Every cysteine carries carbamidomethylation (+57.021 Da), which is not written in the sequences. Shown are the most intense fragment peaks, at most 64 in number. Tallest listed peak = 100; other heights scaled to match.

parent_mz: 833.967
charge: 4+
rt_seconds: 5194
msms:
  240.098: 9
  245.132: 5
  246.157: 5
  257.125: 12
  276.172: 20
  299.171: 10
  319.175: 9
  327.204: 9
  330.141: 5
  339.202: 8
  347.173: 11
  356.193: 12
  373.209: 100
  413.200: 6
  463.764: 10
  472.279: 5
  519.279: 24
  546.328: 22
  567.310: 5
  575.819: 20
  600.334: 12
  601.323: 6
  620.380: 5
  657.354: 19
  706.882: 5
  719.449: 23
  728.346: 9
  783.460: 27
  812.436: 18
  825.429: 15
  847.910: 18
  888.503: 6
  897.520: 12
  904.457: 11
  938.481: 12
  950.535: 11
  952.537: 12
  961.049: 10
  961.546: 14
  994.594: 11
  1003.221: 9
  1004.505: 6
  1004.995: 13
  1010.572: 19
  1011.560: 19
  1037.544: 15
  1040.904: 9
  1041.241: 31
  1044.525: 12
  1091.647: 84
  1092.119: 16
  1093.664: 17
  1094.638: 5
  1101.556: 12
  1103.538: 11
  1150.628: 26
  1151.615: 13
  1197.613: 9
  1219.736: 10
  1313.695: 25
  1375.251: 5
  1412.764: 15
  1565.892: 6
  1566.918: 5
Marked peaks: {"y3 +PEK": 373.21, "y4 +V": 472.28, "y6 +GA": 600.33, "y10": 994.59, "y11 +P": 1091.65, "y11++": 546.33, "y12 +K": 1219.74, "y16": 1565.89, "y16++": 783.46, "y19++ +QQV": 961.05, "y20++ +V": 1010.57, "y21++ +Y": 1092.12, "y30+++": 1040.90, "b3 +VLN": 327.20, "b8": 812.44, "b10 +PQ": 1037.54, "b10++": 519.28, "b11 +L": 1150.63, "b11++": 575.82, "b12 +Y": 1313.70, "b12++": 657.35, "b13 +V": 1412.76, "b13++": 706.88, "y18-NH3++": 888.50, "y19-NH3++": 952.54, "b11-NH3++": 567.31, "internal QQ": 257.13, "internal FK": 276.17, "internal VGAA": 299.17, "internal NSAG": 330.14, "internal PQL": 339.20, "internal GAAF": 347.17, "internal VQQ": 356.19, "y19++ M+1": 961.55, "y30+++ M+1": 1041.24}
Ranking:
  VLNSAGRNPQLYVQQVGAAFKPPLALGAVPEK: 90%
Chemical formula: C152H246N42O42 | Theoretical neutral mass: 3331.8405 Da | Bonds covered: 14 of 31 | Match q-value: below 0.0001 | Species: Myxococcus xanthus | Observed mass: 3331.839 Da | Order taken from the database: V1-L2, S4-N8, P9-Q10, Q14-V16, G17-F20, P23-L26, G27-A28, P30-K32

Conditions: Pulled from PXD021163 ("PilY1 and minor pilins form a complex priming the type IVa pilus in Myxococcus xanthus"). The sample derives from Myxococcus xanthus DK 1622. Recorded for this sample: strain: DK1622 derivative. The protease used was trypsin. Instrument used: Q Exactive.